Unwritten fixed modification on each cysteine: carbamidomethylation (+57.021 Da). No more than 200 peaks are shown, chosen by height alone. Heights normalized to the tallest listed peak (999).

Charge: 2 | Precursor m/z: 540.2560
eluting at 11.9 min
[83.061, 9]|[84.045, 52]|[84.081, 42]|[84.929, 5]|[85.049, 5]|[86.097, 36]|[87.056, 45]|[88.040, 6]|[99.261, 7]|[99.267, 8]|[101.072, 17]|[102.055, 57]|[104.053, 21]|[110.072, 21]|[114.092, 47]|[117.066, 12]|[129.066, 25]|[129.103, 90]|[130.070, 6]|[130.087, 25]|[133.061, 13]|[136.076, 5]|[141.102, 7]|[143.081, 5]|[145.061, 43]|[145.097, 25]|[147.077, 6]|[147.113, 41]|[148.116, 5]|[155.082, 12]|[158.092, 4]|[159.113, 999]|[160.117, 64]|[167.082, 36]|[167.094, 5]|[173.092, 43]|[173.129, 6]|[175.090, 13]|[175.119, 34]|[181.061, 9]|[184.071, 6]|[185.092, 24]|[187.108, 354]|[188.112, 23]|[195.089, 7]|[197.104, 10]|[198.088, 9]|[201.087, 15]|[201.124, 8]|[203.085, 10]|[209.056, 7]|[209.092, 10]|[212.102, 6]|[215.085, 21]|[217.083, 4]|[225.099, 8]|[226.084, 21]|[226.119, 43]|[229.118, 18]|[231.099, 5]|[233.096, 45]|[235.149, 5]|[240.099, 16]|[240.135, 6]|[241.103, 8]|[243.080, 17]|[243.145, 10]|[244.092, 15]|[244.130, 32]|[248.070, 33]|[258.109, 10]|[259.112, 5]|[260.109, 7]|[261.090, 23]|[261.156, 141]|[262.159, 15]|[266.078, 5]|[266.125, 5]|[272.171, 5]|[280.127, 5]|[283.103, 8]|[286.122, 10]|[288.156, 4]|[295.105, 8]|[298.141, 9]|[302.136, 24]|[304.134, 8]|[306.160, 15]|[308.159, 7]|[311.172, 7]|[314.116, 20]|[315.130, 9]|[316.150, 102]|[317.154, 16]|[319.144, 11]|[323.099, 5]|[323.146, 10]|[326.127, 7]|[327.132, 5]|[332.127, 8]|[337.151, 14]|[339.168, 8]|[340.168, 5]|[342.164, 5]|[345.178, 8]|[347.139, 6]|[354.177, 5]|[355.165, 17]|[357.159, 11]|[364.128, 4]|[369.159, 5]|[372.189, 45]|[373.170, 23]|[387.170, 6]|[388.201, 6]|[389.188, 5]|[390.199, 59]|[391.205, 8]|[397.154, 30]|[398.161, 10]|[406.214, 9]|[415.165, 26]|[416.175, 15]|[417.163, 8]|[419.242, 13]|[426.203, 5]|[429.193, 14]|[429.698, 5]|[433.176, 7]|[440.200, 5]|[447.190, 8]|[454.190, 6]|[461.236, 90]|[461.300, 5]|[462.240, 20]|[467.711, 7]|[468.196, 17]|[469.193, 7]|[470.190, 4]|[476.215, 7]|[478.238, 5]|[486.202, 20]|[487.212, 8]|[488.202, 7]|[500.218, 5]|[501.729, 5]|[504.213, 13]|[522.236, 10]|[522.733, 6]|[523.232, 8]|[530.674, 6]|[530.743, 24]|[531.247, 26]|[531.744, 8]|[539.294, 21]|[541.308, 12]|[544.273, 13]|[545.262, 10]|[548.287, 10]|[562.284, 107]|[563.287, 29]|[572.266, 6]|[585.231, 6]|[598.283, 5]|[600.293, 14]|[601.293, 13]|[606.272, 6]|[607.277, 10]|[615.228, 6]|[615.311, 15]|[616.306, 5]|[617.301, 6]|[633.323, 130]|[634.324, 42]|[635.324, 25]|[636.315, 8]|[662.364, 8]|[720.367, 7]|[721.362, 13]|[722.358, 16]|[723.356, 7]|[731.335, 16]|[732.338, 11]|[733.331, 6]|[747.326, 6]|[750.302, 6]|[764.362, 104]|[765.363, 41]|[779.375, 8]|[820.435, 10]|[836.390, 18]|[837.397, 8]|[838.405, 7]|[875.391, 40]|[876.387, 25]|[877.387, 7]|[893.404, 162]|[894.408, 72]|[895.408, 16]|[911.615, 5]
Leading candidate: SVEMATAENK (0.99)
Elemental formula: C43H74N12O18S; Intensity explained: 72%; Cleavages seen: 8 of 9; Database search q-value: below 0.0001; Precursor neutral mass: 1078.497 Da; Residues whose order the peaks leave open: S1-V2
Peak annotations: imm E-H2O at 84.045 | imm K-NH3 at 84.081 | imm E-H2O M+1 at 85.049 | imm N at 87.056 | imm E at 102.055 | imm M at 104.053 | y1-H2O at 129.103 | y1-NH3 at 130.087 | internal-AT-CO at 145.097 | y1 at 147.113 | y1 M+1 at 148.116 | internal-AT-H2O at 155.082 | a2 at 159.113 | a2 M+1 at 160.117 | internal-AT at 173.092 | internal-MA-CO at 175.090 | b2 at 187.108 | b2 M+1 at 188.112 | internal-AE at 201.087 | internal-VE-CO at 201.124 | internal-MA at 203.085 | internal-EN-H2O at 226.084 | internal-VE at 229.118 | internal-EM-CO at 233.096 | internal-EM-H2O at 243.080 | y2-H2O at 243.145 | internal-EN at 244.092 | y2-NH3 at 244.130 | internal-EM at 261.090 | y2 at 261.156 | y2 M+1 at 262.159 | internal-MAT-H2O at 286.122 | a3 at 288.156 | b3-H2O at 298.141 | internal-TAE at 302.136 | internal-MAT at 304.134 | y6-H2O^2 at 308.159 | internal-EMA-H2O at 314.116 | internal-AEN at 315.130 | b3 at 316.150 | b3 M+1 at 317.154 | internal-EMA at 332.127 | y3-H2O at 372.189 | y3-NH3 at 373.170 | y3 at 390.199 | y3 M+1 at 391.205 | internal-TAEN at 416.175 | internal-EMAT at 433.176 | b4 at 447.190 | y4 at 461.236 | y4 M+1 at 462.240 | b5-H2O at 500.218 | p-H2O^2 at 531.247 | p-H2O^2 M+1 at 531.744 | y5-H2O at 544.273 | y5-NH3 at 545.262 | y5 at 562.284 | y5 M+1 at 563.287 | y6-H2O at 615.311 | y6 at 633.323 | y6 M+1 at 634.324 | y6 M+2 at 635.324 | y7 at 764.362 | y7 M+1 at 765.363 | y8-H2O at 875.391 | y8-H2O M+1 at 876.387 | y8-H2O M+2 at 877.387 | y8 at 893.404 | y8 M+1 at 894.408 | y8 M+2 at 895.408

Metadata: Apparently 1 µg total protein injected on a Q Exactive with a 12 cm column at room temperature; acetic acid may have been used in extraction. Digestion of the proteins employed trypsin. MS/MS fragmentation: HCD.